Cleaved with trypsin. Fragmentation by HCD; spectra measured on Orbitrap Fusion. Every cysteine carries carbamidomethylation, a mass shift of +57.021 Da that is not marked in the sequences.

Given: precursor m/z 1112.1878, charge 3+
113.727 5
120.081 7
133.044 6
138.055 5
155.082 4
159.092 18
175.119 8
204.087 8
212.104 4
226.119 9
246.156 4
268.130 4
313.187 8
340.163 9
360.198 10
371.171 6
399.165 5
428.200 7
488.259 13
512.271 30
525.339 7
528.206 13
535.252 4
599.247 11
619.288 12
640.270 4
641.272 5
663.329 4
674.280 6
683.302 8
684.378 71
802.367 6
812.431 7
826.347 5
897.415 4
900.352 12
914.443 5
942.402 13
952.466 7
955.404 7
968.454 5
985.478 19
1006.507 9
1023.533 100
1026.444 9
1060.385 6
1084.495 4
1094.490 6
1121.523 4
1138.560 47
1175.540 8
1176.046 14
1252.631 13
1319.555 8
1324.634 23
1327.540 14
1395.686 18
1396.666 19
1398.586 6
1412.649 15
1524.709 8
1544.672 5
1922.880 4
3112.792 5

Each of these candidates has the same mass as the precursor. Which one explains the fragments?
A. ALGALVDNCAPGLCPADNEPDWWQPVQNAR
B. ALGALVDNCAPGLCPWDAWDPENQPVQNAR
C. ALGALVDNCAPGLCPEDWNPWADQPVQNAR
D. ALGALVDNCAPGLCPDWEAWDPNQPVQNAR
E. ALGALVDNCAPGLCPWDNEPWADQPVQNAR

ALGALVDNCAPGLCPDWEAWDPNQPVQNAR, option D.

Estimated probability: 99%
Fragment assignments: {"133.044": "Imm-C(cam)", "155.082": "int. PG", "159.092": "Imm-W", "175.119": "y1", "212.104": "int. PN", "226.119": "int. QP", "246.156": "y2", "313.187": "b4", "340.163": "int. PNQ", "360.198": "y3", "399.165": "int. PDW", "488.259": "y4", "512.271": "y9(2+)", "525.339": "b6", "528.206": "int. PDWE", "599.247": "int. PDWEA", "684.378": "y6", "812.431": "y7", "897.415": "b9-17", "914.443": "b9", "968.454": "b10-17", "985.478": "b10", "1006.507": "y9-17", "1023.533": "y9", "1121.523": "b12-18", "1138.560": "y10", "1175.540": "y20(2+)", "1176.046": "y20(2+) 13C", "1252.631": "b13", "1324.634": "y11", "1395.686": "y12", "1412.649": "b14", "1524.709": "y13", "1922.880": "y16"}